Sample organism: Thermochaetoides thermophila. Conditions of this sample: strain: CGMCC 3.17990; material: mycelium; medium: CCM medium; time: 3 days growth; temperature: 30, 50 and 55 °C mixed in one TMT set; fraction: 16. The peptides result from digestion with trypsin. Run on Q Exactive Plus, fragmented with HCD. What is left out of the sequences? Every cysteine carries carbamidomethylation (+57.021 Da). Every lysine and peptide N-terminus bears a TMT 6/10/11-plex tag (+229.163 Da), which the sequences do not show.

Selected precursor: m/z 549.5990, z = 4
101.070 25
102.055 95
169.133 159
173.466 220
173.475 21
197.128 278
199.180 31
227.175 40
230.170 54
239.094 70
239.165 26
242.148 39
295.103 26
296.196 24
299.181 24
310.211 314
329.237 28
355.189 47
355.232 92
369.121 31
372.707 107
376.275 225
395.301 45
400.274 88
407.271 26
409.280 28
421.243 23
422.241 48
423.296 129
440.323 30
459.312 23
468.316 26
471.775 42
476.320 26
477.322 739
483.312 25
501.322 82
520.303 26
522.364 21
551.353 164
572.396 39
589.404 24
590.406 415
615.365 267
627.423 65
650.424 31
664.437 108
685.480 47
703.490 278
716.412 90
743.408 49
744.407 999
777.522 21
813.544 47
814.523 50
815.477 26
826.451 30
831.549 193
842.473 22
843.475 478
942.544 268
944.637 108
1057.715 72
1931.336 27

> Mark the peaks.
376.275 [y1 +K] | 477.322 [y2 +T] | 239.165 [y2^2] | 590.406 [y3 +L] | 703.490 [y4 +L] | 831.549 [y5 +Q] | 944.637 [y6 +L] | 1057.715 [y7 +L] | 627.423 [y9^2 +PV] | 329.237 [b1 +V] | 400.274 [b2 +A] | 501.322 [b3 +T] | 615.365 [b4 +N] | 744.407 [b5 +E] | 843.475 [b6 +V] | 942.544 [b7 +V] | 459.312 [y2-H2O] | 572.396 [y3-H2O] | 685.480 [y4-H2O] | 813.544 [y5-H2O] | 814.523 [y5-NH3] | 407.271 [y5-H2O^2] | 483.312 [b3-H2O] | 826.451 [b6-NH3] | 716.412 [a5] | 815.477 [a6] | 169.133 [internal-VP-CO] | 197.128 [internal-VP] | 199.180 [internal-LL-CO] | 227.175 [internal-LL] | 242.148 [internal-LQ] | 296.196 [internal-VVP] | 310.211 [internal-PVL] | 355.232 [internal-LLQ] | 409.280 [internal-VPVL] | 423.296 [internal-PVLL] | 468.316 [internal-LLQL] | 551.353 [internal-PVLLQ] | 664.437 [internal-PVLLQL] | 101.070 [immonium Q] | 102.055 [immonium E] | 230.170 [whole tag]

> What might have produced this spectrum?
VATNEVVPVLLQLLTK [high, 99%]

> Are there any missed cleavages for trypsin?
No missed cleavages.

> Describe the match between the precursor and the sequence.
The m/z should be 549.5999 in theory, so the error is -1.7 ppm.

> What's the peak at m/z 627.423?
m/z 627.423 = y9^2; the last 9 residues (PVLLQLLTK), charge 2+.